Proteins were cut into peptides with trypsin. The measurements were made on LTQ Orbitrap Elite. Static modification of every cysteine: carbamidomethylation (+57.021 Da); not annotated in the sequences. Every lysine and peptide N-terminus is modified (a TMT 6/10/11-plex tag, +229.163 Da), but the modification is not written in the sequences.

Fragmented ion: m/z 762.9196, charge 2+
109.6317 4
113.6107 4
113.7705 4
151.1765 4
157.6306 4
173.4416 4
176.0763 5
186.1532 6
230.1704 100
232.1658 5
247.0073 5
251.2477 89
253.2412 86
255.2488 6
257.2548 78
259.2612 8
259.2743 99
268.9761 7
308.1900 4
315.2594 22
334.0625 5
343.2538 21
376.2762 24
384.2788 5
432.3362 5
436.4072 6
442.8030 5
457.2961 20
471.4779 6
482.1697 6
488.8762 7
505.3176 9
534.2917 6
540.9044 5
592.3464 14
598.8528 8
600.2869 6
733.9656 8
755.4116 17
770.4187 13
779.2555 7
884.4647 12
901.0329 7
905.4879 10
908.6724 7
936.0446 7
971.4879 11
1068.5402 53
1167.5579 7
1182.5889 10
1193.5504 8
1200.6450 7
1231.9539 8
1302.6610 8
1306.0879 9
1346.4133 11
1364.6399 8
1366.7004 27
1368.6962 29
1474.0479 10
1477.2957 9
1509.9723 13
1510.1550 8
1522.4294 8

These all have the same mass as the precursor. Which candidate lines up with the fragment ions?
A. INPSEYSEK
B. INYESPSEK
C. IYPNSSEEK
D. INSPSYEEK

Answer: A

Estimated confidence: confident
Marked peaks: intact tag 230.1704 | a1 315.2594 | b1 343.2538 | y1 376.2762 | b2 457.2961 | y2 505.3176 | y3 592.3464 | y4 755.4116 | b5 770.4187 | y6 971.4879 | y7 1068.5402 | y8 1182.5889